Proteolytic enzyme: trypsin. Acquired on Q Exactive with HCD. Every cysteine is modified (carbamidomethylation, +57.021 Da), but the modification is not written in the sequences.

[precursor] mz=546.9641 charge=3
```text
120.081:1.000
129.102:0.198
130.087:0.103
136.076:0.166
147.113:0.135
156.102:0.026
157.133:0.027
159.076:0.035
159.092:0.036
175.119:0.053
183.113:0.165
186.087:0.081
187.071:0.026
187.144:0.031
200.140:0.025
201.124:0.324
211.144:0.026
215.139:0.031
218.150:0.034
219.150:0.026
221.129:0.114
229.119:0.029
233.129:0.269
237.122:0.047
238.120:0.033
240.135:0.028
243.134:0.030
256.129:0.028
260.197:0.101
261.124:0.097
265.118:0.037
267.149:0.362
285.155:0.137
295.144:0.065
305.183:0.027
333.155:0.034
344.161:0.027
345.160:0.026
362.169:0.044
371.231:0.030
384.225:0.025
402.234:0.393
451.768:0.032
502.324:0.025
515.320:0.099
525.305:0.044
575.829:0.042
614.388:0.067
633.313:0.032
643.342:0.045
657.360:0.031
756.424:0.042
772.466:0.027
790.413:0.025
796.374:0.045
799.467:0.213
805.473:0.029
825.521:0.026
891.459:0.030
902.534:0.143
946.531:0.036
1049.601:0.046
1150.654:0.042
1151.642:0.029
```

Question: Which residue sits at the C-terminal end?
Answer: Lysine, symbol K.

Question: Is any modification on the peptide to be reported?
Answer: No reportable modification.

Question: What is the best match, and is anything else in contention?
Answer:
1) EVPYTFGGGTKLEIK (99%)

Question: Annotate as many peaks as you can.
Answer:
120.08 → imm F
129.10 → y1-H2O
130.09 → y1-NH3
136.08 → imm Y
147.11 → y1
159.08 → int(GT)
201.12 → a2
215.14 → int(LE-CO)
229.12 → b2
233.13 → int(PY-CO)
237.12 → int(YT-CO)
243.13 → int(LE)
260.20 → y2
261.12 → int(PY)
265.12 → int(YT)
344.16 → int(PYT-H2O)
362.17 → int(PYT)
371.23 → y3-H2O
451.77 → y9^2+
502.32 → y4
525.31 → y10^2+
575.83 → y11^2+
657.36 → y12^2+
902.53 → y9
1049.60 → y10
1150.65 → y11

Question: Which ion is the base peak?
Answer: The identity of the m/z 120.081 peak is imm F: the immonium ion of phenylalanine.

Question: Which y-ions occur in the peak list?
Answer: y1, y2, y4, y9, y10, y11 and y12.

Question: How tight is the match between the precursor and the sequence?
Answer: With a calculated m/z of 546.9628, the error comes to +2.4 ppm.

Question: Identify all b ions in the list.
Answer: b2.